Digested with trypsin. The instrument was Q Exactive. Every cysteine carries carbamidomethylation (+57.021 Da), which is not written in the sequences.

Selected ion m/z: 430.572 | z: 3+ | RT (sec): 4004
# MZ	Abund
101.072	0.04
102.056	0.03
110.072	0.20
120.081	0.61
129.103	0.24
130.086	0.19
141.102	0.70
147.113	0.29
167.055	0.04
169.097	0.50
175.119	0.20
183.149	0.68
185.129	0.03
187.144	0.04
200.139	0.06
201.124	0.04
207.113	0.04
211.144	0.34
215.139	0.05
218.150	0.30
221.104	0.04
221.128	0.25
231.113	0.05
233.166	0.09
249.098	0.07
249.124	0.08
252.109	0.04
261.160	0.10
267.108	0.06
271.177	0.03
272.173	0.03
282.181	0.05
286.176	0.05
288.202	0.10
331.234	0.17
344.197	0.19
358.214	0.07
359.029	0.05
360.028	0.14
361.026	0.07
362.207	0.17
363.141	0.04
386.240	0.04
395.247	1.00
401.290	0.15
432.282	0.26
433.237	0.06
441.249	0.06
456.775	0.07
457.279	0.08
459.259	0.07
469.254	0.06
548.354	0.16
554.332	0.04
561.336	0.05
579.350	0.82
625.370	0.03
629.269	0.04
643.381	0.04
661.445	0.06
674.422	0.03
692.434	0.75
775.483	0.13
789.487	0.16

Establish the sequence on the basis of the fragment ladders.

The precursor ion at m/z 430.572 carries charge 3+, so its neutral mass is 1288.694 Da.

The y ions, taken from the C-terminus, build up from water plus a proton (19.018):
y1 175.119: +156.101 = R
y2 288.202: +113.083 = L/I
y3 401.290: +113.088 = L/I
y4 548.354: +147.064 = F
y5 661.445: +113.091 = L/I
y6 775.483: +114.038 = N
Intact peptide (MH+) less the final y ion: 514.22 = a stretch that the mass alone does not identify

b fragments, read from the N-terminus, starting with one proton (1.007):
b2 249.124: +248.117 = a mass that would fit F + T
b? 629.269: +380.145 = a stretch that the mass alone does not identify

Joining the ladders at b 249.124 and y 775.483: 266.10 = a mass that would fit E + H

These singly charged ions give only part of the sequence: <248.117><266.10>NLFLLR. I and L are not distinguished.

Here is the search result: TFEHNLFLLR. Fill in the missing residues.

248.117 Da is TF, whose residues add up to 248.116.
266.10 Da is EH, whose residues add up to 266.102.
Calculated mass 1288.693 Da; observed 1288.694 Da.

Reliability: 99%
Assignments: 175.119 (y1), 288.202 (y2), 401.290 (y3), 548.354 (y4), 661.445 (y5), 775.483 (y6), 456.775 (y7(2+)), 249.124 (b2), 629.269 (b5), 271.177 (y2-NH3), 231.113 (b2-H2O), 221.128 (a2), 102.056 (imm E), 110.072 (imm H), 120.081 (imm F)